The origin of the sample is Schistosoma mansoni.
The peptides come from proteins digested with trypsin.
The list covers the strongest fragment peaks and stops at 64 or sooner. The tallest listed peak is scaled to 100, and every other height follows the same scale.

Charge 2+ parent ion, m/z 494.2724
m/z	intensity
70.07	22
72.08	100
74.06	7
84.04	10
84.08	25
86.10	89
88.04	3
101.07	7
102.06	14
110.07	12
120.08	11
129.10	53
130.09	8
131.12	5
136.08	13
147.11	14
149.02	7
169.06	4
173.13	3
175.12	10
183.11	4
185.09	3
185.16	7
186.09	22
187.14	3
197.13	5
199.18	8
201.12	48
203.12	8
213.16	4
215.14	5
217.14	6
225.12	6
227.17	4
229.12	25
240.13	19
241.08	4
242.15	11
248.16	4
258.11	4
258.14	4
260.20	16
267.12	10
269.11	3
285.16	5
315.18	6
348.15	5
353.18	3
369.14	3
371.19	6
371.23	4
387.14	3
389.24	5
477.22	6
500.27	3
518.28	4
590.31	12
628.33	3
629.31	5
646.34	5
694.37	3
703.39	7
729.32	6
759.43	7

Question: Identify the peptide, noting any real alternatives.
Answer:
  VELQEEKI (confident)

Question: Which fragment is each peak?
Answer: 72.08 -> imm(V), 84.04 -> imm(E-H2O), 84.08 -> imm(K-NH3), 86.10 -> imm(L/I), 101.07 -> imm(Q), 102.06 -> imm(E), 201.12 -> a2, 229.12 -> b2, 240.13 -> internal EK-H2O, 242.15 -> internal LQ, 258.11 -> internal QE, 258.14 -> internal EK, 260.20 -> y2, 353.18 -> internal ELQ-H2O, 371.19 -> internal ELQ, 371.23 -> y3-H2O, 389.24 -> y3, 500.27 -> y4-H2O, 518.28 -> y4, 628.33 -> y5-H2O, 629.31 -> y5-NH3, 646.34 -> y5, 759.43 -> y6

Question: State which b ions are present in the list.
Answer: b2.

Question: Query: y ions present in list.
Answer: y2, y3, y4, y5 and y6.